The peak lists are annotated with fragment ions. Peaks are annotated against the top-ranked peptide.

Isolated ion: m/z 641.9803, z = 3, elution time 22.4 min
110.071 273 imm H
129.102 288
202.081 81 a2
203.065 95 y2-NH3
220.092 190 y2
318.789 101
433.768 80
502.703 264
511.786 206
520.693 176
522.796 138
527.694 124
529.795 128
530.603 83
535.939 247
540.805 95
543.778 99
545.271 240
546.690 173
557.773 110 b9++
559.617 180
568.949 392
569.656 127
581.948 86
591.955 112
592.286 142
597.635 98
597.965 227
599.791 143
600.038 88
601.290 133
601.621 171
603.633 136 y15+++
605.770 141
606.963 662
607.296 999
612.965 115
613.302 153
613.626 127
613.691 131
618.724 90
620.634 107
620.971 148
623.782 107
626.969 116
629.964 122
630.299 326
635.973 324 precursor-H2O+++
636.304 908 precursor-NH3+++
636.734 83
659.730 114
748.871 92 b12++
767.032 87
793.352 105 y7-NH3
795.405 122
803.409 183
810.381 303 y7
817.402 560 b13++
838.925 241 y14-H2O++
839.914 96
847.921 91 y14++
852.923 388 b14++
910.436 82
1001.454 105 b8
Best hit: DNQERKTELPREHANS (confidence 0.90)
Share of listed intensity explained: 32%; Bonds covered: 7 of 15; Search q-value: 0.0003; From protein: SPARC-like protein 1 (SPARCL1, Q14515); Measured neutral mass: 1922.919 Da

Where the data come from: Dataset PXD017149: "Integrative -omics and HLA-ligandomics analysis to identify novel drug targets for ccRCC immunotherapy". Organism: Homo sapiens. Prep note: protease digestion skipped. The instrument in this experiment was LTQ Orbitrap; ions were fragmented by HCD.